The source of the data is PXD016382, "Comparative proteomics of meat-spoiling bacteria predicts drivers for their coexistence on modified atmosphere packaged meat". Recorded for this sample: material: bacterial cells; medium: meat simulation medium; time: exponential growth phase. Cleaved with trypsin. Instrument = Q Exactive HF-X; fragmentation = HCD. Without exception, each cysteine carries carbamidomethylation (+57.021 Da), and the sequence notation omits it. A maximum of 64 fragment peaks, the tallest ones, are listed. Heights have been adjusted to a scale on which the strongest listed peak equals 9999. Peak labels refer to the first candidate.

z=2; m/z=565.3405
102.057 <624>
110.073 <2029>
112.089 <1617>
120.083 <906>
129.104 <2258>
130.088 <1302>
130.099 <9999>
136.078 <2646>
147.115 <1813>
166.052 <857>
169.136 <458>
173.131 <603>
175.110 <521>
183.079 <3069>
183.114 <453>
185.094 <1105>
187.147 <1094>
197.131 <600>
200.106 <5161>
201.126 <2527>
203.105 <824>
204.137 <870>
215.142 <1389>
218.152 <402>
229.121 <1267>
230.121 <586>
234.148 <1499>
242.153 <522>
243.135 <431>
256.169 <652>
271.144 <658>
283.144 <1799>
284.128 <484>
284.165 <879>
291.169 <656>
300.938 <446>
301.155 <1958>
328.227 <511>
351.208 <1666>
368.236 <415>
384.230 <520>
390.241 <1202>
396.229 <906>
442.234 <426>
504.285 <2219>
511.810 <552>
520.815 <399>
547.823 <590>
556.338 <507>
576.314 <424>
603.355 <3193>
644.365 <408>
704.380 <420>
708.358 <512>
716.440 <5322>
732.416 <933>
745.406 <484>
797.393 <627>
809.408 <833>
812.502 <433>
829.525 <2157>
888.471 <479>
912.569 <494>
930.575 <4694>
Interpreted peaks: 147.115 -> y1+ +K; 234.148 -> y2+ +S; 390.241 -> y4+ +GV; 504.285 -> y5+ +N; 603.355 -> y6+ +V; 716.440 -> y7+ +L; 829.525 -> y8+ +I; 930.575 -> y9+ +T; 200.106 -> b2+ +AQ; 301.155 -> b3+ +T; 129.104 -> y1-H2O+; 130.088 -> y1-NH3+; 812.502 -> y8-NH3+; 912.569 -> y9-H2O+; 520.815 -> y10-H2O++; 183.079 -> b2-NH3+; 283.144 -> b3-H2O+; 284.128 -> b3-NH3+; 396.229 -> b4-H2O+; 556.338 -> precursor-H2O++; 187.147 -> int TI-CO; 197.131 -> int TI-H2O; 215.142 -> int TI; 271.144 -> int VNG; 328.227 -> int TIL; 384.230 -> int LVNG
First choice: AQTILVNGVSK, confident
PTMs: none | Calculated mass: 1128.6503 Da | Mass error: +14.3 ppm | Matched intensity: 53% | Bonds covered: 8 of 10 | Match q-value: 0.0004 | Species: Carnobacterium maltaromaticum